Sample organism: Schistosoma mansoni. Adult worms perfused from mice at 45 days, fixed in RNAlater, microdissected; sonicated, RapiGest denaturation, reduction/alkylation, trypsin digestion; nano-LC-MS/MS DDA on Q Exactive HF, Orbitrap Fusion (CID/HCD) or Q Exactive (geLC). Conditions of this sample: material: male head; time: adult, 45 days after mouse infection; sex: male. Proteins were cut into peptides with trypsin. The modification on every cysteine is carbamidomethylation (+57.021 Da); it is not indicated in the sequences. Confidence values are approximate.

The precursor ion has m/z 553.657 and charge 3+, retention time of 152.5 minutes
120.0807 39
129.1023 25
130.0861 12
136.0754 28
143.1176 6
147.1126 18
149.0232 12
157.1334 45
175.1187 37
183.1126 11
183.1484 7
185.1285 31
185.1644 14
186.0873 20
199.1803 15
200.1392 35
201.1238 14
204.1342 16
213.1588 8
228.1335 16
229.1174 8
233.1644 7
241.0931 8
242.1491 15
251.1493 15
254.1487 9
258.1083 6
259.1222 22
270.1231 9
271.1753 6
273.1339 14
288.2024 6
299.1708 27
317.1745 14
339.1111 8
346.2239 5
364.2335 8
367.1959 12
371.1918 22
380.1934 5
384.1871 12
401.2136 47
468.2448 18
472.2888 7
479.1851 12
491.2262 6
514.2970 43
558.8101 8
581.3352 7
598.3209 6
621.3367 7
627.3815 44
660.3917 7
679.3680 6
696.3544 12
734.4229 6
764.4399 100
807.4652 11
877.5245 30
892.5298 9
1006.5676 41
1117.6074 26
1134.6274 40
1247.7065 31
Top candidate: LANILQEIHLLPER [99%]
PTMs: none; Calculated monoisotopic mass: 1657.9515 Da; Intensity explained: 61%; Cleavages seen: 11 of 13; Protein match: Protein-serine/threonine kinase (A0A3Q0KH84); Precursor neutral mass: 1657.949 Da; Order taken from the database: L1-A2, P12-E13
Ion assignments: 175.1187: y1; 401.2136: y3; 514.2970: y4; 627.3815: y5; 764.4399: y6; 877.5245: y7; 1006.5676: y8; 1134.6274: y9; 1247.7065: y10; 185.1285: b2; 299.1708: b3; 384.1871: y3-NH3; 1117.6074: y9-NH3; 558.8101: y9-H2O++; 157.1334: a2; 271.1753: a3; 186.0873: int(AN); 200.1392: int(NI-CO); 228.1335: int(NI); 242.1491: int(LQ); 251.1493: int(IH); 258.1083: int(QE); 364.2335: int(IHL); 371.1918: int(LQE); 380.1934: int(EIH)